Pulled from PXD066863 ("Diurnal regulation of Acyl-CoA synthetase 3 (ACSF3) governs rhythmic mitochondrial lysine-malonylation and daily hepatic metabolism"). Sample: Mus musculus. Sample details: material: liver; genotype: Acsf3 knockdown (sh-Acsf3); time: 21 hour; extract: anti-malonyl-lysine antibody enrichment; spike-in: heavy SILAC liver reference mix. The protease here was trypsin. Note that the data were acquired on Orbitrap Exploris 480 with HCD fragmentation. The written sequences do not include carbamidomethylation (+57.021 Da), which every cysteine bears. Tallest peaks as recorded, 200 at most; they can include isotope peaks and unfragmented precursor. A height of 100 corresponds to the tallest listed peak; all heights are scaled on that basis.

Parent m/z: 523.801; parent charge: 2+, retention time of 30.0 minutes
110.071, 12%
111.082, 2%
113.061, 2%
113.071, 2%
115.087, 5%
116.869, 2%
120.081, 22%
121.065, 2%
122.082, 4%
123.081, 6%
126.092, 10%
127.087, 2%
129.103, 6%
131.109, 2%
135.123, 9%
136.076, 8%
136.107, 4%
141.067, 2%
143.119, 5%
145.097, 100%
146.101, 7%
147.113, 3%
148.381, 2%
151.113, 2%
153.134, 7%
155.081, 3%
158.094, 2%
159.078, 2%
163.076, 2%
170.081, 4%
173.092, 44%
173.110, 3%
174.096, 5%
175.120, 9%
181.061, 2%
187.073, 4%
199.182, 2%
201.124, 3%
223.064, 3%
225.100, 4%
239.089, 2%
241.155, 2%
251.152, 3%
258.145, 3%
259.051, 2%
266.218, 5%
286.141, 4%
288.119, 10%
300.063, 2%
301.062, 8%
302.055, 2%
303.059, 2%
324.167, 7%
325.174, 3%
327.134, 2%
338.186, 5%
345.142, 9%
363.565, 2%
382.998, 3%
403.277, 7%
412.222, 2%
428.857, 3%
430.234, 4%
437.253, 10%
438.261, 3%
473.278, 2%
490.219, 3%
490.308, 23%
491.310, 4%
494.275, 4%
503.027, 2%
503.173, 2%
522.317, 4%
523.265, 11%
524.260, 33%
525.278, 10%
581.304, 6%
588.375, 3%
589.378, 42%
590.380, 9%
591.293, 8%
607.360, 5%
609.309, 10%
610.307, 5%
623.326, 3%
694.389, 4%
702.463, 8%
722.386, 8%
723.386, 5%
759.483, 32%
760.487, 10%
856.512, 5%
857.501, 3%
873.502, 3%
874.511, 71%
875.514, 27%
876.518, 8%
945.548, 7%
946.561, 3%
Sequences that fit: {"TADGIVSHLK[+6.0201]": "confident"}
PTMs: a heavy SILAC label on K10; Elemental formula: C39[13C]6H77N13O15; Backbone bonds with an ion: 9 of 9; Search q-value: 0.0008; Organism: Mus musculus; Residues whose order the peaks leave open: none
Peak labels: 110.07 (immonium H), 135.12 (y1-H2O), 136.11 (y1-NH3), 145.10 (a2), 146.10 (a2 isotope), 153.13 (y1), 155.08 (b2-H2O), 159.08 (AD-CO internal), 173.09 (b2), 174.10 (b2 isotope), 187.07 (AD internal), 225.10 (SH internal), 251.15 (HL internal), 266.22 (y2), 286.14 (DGI internal), 288.12 (b3), 324.17 (VSH internal), 327.13 (b4-H2O), 338.19 (SHL internal), 345.14 (b4), 403.28 (y3), 437.25 (IVSH internal), 473.28 (y9++), 490.31 (y4), 491.31 (y4 isotope), 589.38 (y5), 590.38 (y5 isotope), 702.46 (y6), 759.48 (y7), 760.49 (y7 isotope), 874.51 (y8), 875.51 (y8 isotope), 876.52 (y8 2nd isotope), 945.55 (y9)